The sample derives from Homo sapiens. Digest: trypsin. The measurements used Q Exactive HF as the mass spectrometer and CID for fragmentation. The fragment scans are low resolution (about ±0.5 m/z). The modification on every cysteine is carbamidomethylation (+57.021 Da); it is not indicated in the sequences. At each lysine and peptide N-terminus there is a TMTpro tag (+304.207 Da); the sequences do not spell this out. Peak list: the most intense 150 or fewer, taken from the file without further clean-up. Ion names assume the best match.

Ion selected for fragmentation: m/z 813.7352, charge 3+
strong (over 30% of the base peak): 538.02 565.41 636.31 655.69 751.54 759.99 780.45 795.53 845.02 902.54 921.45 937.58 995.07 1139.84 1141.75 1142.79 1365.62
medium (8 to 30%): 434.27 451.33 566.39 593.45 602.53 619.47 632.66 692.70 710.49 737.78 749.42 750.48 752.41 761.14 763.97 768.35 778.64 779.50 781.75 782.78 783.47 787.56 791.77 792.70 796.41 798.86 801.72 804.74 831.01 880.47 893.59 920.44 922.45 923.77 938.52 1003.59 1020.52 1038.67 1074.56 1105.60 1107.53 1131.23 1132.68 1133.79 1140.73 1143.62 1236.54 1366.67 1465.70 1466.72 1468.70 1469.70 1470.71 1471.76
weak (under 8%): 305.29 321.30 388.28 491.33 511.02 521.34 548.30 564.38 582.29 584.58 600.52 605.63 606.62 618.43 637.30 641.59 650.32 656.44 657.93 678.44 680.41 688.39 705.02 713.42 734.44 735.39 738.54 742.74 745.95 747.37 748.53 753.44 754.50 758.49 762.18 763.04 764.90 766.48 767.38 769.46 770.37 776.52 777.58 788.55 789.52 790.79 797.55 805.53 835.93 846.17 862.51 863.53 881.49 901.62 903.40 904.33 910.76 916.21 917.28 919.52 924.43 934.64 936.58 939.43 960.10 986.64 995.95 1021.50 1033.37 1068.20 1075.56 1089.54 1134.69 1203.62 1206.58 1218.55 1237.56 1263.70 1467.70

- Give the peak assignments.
  * 451.33 = y1+ +K
* 565.41 = y2+ +N
* 751.54 = y3+ +W
* 880.47 = y4+ +E
* 937.58 = y5+ +G
* 1074.56 = y6+ +H
* 538.02 = y6++
* 1203.62 = y7+ +E
* 710.49 = y9++ +SE
* 759.99 = y10++ +V
* 902.54 = y13++ +LGD
* 960.10 = y14++ +D
* 1003.59 = y15++ +S
* 434.27 = b1+ +E
* 521.34 = b2+ +S
* 636.31 = b3+ +D
* 749.42 = b4+ +L
* 921.45 = b6+ +GD
* 1020.52 = b7+ +V
* 1107.53 = b8+ +S
* 1236.54 = b9+ +E
* 1365.62 = b10+ +E
* 780.45 = b12++ +HG
* 845.02 = b13++ +E
* 995.07 = b15++ +WN
* 548.30 = y2-NH3+
* 734.44 = y3-NH3+
* 862.51 = y4-H2O+
* 919.52 = y5-H2O+
* 920.44 = y5-NH3+
* 1089.54 = b8-H2O+
* 1218.55 = b9-H2O+
* 566.39 = y2+ isotope
* 637.30 = b3+ isotope
* 752.41 = y3+ isotope
* 881.49 = y4+ isotope
* 922.45 = b6+ isotope
* 938.52 = y5+ isotope
* 1021.50 = b7+ isotope
* 1075.56 = y6+ isotope
* 1237.56 = b9+ isotope
* 1366.67 = b10+ isotope

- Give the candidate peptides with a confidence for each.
  ESDLGDVSEEHGEWNK (prob. 0.99)

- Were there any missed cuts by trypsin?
  None.